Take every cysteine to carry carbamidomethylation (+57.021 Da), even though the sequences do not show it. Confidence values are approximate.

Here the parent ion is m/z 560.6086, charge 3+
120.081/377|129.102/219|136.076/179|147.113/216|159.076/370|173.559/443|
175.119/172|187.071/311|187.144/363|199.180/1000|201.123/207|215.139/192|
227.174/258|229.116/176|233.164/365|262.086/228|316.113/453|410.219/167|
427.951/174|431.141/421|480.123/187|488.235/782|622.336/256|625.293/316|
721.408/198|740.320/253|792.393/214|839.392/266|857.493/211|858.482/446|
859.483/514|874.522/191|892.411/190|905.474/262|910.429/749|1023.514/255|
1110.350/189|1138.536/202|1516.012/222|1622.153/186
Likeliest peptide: LLDAEDIAVDHPDEK [very strong, 99%]
Mods: none; Error: -0.6 ppm; Cleavages seen: 9 of 14; Measured neutral mass: 1678.804 Da; Order not fixed by the main ion series: D3-E5, P12-E14
What each peak is: 129.102: y1-H2O, 147.113: y1, 199.180: a2, 227.174: b2, 316.113: internal DAE, 431.141: internal DAED, 488.235: y4, 625.293: y5, 740.320: y6, 839.392: y7, 892.411: y8-H2O, 910.429: y8, 1023.514: y9, 1138.536: y10

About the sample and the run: The protein sample was treated with trypsin for digestion. The measurements were made on Orbitrap Fusion.